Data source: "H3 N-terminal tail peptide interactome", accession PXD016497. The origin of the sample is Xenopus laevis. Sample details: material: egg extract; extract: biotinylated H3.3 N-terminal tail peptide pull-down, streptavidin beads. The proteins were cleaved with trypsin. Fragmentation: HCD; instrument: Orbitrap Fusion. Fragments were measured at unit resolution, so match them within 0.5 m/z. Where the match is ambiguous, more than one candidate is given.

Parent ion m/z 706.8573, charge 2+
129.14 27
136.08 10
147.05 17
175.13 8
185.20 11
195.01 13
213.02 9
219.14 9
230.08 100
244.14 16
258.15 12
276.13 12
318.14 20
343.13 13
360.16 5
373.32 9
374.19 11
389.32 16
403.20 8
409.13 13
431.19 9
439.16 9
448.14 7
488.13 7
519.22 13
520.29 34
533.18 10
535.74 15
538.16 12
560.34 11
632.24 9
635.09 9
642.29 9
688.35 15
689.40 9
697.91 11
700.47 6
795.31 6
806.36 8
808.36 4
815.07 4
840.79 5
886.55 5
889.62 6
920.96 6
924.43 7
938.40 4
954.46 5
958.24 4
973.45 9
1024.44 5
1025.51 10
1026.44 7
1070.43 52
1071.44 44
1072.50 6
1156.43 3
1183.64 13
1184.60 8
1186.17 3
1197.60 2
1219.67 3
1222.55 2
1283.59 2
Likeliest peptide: TQLPSNYAVYEK
Probability: 99%
Calculated mass: 1411.6983 Da | Precursor error: +1.2 ppm | Share of listed intensity explained: 53% | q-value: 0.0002 | Protein match: Epidermal growth factor receptor substrate 15 (XELAEV_18023167mg, A0A974HPG0) | Location: 8-19 | Species: Xenopus laevis | Order taken from the database: T1-Q2, S5-A8
Annotated peaks: 129.14 y(1)-H2O; 136.08 immonium Y; 147.05 y(1); 213.02 b(2)-NH3; 230.08 b(2); 258.15 y(2)-H2O; 276.13 y(2); 343.13 b(3); 439.16 y(3); 520.29 y(4)-H2O; 535.74 y(9) 2+; 538.16 y(4); 697.91 p-H2O 2+; 973.45 y(8); 1070.43 y(9); 1071.44 y(9) iso1; 1183.64 y(10); 1184.60 y(10) iso1